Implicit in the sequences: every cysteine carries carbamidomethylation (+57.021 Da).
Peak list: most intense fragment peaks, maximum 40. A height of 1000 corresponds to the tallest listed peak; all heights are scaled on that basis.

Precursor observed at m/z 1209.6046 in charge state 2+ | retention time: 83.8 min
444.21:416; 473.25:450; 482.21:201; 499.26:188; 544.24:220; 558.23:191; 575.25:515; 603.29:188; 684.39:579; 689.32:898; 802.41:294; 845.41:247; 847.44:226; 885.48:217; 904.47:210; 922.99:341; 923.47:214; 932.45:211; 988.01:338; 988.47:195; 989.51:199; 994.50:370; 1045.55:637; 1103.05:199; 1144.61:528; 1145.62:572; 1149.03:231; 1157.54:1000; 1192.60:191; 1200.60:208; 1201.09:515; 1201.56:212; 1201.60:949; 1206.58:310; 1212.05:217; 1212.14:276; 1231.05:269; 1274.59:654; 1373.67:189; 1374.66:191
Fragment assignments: 473.25 is y4 | 689.32 is y6 | 802.41 is y7 | 988.47 is y9 | 1274.59 is y12 | 1373.67 is y13 | 988.01 is y18++ | 444.21 is b4 | 575.25 is b5 | 932.45 is b8 | 1045.55 is b9 | 1144.61 is b10 | 558.23 is b5-NH3 | 1200.60 is precursor-H2O++ | 1201.09 is precursor-NH3++ | 1145.62 is b10 13C
Top hit: NITDMPFILVGTQDAISESNPR - highly likely, 90%
Molecular formula: C104H168N28O36S | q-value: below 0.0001

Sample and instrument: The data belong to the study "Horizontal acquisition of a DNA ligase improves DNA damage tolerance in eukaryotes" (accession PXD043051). Organism: Adineta vaga. Sample conditions: material: whole animal soluble protein extract. The protease here was trypsin. The instrument used was timsTOF Pro.